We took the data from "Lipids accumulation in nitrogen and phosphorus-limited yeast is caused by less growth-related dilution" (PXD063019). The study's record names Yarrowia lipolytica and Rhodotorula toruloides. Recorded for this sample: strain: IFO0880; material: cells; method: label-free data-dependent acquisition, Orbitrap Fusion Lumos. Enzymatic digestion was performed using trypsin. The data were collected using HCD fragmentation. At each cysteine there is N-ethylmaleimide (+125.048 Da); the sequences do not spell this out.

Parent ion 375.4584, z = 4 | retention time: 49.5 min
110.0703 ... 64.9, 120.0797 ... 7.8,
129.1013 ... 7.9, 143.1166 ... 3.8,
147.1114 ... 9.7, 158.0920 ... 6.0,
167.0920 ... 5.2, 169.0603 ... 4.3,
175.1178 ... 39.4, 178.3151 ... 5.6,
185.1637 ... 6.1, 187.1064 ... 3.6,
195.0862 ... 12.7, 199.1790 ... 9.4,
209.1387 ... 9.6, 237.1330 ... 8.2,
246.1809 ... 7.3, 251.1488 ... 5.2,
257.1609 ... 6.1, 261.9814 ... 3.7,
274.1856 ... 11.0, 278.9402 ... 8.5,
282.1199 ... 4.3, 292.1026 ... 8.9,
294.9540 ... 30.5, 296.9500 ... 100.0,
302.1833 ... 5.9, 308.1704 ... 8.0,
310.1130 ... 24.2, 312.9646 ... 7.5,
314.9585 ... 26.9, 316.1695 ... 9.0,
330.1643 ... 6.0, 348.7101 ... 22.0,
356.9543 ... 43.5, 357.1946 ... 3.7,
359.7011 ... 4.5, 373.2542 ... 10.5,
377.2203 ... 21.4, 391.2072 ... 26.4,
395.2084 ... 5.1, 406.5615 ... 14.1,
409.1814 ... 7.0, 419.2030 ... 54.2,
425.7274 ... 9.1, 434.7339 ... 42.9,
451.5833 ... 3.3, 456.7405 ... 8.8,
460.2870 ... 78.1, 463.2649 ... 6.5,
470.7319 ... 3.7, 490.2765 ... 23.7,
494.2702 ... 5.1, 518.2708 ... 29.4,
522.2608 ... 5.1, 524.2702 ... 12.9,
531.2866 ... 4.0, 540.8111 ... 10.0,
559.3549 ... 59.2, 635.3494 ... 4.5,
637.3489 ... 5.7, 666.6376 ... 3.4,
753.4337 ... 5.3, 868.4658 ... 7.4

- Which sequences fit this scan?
  (pyro)-EGLHVLDGHVSVVR
Reliability: 0.85

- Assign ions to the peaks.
  175.1178 -> y1, 274.1856 -> y2, 373.2542 -> y3, 460.2870 -> y4, 559.3549 -> y5, 348.7101 -> y6++, 753.4337 -> y7, 377.2203 -> y7++, 868.4658 -> y8, 434.7339 -> y8++, 540.8111 -> y10++, 406.5615 -> y11+++, 463.2649 -> y13+++, 169.0603 -> b2, 419.2030 -> b4, 518.2708 -> b5, 470.7319 -> b9++, 158.0920 -> y1-NH3, 257.1609 -> y2-NH3, 425.7274 -> y8-H2O++, 391.2072 -> a4, 490.2765 -> a5, 167.0920 -> GH-CO internal, 187.1064 -> VS internal, 195.0862 -> GH internal, 209.1387 -> HV-CO internal, 237.1330 -> HV internal, 251.1488 -> LH internal, 308.1704 -> GLH internal, 310.1130 -> DGH internal, 409.1814 -> DGHV internal, 110.0703 -> imm H

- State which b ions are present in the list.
  b2, b4, b5 and b9.

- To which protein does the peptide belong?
  BY PROTMAP: gi|472586778|gb|EMS24297.1| U3 small nucleolar RNA-associated protein 13 [Rhodosporidium toruloides NP11] gi|647398191|emb|CDR41850.1| RHTO0S06e07074g1_1 [Rhodosporidium toruloides] (FGENESH: predicted gene_3.463, A0A0K3CG26, Rhodotorula toruloides), residues 195 to 208 (not unique: other genes encoding it, 1).